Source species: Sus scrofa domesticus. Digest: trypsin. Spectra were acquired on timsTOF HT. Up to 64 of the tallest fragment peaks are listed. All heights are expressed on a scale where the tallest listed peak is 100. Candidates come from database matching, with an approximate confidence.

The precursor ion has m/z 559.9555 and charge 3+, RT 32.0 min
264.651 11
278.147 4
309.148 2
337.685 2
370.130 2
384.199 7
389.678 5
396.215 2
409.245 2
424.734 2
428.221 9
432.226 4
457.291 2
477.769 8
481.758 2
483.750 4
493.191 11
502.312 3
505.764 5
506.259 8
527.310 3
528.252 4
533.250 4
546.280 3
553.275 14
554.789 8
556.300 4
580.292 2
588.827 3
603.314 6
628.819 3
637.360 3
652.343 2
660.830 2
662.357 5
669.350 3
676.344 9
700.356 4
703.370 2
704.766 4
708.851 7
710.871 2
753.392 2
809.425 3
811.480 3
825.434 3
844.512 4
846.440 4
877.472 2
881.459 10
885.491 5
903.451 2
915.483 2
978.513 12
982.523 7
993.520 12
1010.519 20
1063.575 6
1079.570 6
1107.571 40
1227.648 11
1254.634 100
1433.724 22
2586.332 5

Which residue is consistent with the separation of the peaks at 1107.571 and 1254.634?
Taking the difference yields 147.063, in agreement with phenylalanine (F), residue mass 147.068.

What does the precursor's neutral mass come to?
1676.845 Da = 3 × (m/z − 1.00728).

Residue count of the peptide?
A total of 15 residues.

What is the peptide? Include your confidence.
1) FPPPNFPGPRFPPPN, 90%
2) FPPPNFPGRPFPPPN, 5%

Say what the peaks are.
553.275 b5 | 676.344 b12^2+ | 708.851 y13-NH3^2+ | 881.459 y8 | 978.513 y9 | 1079.570 a10 | 1107.571 b10 | 1254.634 b11 | 1433.724 y13